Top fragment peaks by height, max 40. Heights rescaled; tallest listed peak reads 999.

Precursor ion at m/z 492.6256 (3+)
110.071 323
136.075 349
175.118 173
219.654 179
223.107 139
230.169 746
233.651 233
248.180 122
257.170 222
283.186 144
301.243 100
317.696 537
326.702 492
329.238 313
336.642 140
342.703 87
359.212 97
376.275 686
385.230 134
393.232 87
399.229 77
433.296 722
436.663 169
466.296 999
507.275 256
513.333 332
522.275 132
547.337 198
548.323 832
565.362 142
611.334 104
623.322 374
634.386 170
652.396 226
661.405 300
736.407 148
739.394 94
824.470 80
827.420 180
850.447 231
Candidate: [TMT6plex]-VHVSYLDGK[TMT6plex] [confident, 99%]
PTMs: a TMT 6/10/11-plex tag on the N-terminus and a TMT 6/10/11-plex tag on K9
Precursor error: +0.0 ppm
Bond coverage: 8 of 8
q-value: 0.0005
Precursor neutral mass: 1474.855 Da
Order not fixed by the main ion series: none
Interpreted peaks:
* 466.296 = b2
* 548.323 = y3
* 230.169 = intact tag
* 433.296 = y2
* 376.275 = y1
* 317.696 = b4-H2O²⁺
* 326.702 = b4²⁺
* 136.075 = immonium Y
* 110.071 = immonium H
* 329.238 = b1
* 661.405 = y4
* 233.651 = b2²⁺
* 652.396 = b4
* 634.386 = b4-H2O
* 283.186 = b3²⁺
* 565.362 = b3
* 301.243 = a1
* 824.470 = y5
* 399.229 = b5-H2O²⁺

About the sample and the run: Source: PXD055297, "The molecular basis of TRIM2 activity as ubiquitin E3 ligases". Organisms in this study: Homo sapiens and Mus musculus. The sample: method: TMT isobaric labelling, high pH reversed-phase fractionation, nanoLC-MS/MS DDA; fraction: fraction 3. The peptides result from digestion with trypsin. Fragmented using HCD.